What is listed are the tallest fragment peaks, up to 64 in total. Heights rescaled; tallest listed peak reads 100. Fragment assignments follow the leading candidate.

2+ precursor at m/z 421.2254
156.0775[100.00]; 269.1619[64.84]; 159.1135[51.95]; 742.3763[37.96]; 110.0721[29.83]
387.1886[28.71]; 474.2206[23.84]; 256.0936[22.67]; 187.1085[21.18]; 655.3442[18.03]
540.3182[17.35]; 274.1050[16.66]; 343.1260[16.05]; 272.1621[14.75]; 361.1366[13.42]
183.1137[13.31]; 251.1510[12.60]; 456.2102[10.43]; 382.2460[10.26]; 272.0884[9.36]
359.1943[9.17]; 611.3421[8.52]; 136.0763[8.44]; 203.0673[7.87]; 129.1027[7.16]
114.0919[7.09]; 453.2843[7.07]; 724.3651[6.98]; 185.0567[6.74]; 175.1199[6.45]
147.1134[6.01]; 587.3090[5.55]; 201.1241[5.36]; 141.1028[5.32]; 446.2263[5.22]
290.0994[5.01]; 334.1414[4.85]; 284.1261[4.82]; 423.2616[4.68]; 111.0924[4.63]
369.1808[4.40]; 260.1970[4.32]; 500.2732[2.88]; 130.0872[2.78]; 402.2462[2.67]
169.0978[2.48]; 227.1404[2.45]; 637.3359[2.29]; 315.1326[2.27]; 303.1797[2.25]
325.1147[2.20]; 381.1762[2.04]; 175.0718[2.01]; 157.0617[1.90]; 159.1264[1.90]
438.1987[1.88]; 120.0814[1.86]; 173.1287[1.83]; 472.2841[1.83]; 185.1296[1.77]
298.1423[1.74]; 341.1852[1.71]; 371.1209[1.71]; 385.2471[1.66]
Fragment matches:
y1+ +H: 156.0775
y2+ +I: 269.1619
y3+ +I: 382.2460
y4+ +A: 453.2843
y5+ +S: 540.3182
y6+ +D: 655.3442
y7+ +S: 742.3763
b2+ +VS: 187.1085
y2-H2O+: 251.1510
y6-H2O+: 637.3359
y7-H2O+: 724.3651
b2-H2O+: 169.0978
b3-H2O+: 284.1261
a2+: 159.1135
internal SD-CO: 175.0718
internal SD-H2O: 185.0567
internal AI: 185.1296
internal SD: 203.0673
internal DSA-H2O: 256.0936
internal SDS-H2O: 272.0884
internal SAI: 272.1621
internal DSA: 274.1050
internal SDS: 290.0994
internal SDSA: 361.1366
internal SAII: 385.2471
internal DSAI: 387.1886
H immonium: 110.0721
Putative peptide: VSDSAIIH [very high, 99%]
Modified residues: none | Theoretical neutral mass: 840.4341 Da | Mass error: +2.5 ppm | Bond coverage: 7 of 7 | Protein match: Peptidylprolyl isomerase domain and WD repeat-containing protein 1 (PPWD1, Q96BP3) | Residues: 490-497 | Taxon: Homo sapiens

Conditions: The biological source of the sample is Homo sapiens. Precursor fragmentation: HCD.